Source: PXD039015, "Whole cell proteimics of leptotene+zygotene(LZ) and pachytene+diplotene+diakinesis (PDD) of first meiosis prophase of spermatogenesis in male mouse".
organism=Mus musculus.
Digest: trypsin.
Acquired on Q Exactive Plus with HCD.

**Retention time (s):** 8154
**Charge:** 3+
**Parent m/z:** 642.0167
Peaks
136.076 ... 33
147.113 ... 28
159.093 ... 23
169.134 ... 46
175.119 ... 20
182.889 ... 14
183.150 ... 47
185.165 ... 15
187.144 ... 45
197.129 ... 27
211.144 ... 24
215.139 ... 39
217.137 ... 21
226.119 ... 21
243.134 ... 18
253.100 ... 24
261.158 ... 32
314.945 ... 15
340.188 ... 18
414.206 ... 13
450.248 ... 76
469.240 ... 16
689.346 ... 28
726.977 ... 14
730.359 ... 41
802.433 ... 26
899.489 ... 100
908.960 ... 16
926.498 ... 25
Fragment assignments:
y1: 147.113
immonium W: 159.093
internal PV-CO: 169.134
internal PL-CO: 183.150
internal PV: 197.129
internal PL: 211.144
internal LE-CO: 215.139
a2: 217.137
internal LE: 243.134
y2: 261.158
internal PLE: 340.188
y8++: 450.248
y6: 689.346
b6: 730.359
y7: 802.433
y8: 899.489
b8: 926.498
ID: LMLGWEPVVPLEEGLNK (0.90)
Mods: none | Theoretical neutral mass: 1923.0176 Da | Precursor error: +5.6 ppm | Organism: Mus musculus | Precursor neutral mass: 1923.028 Da | Order not shown by the fragments: L1-E6, P7-V8, E12-L15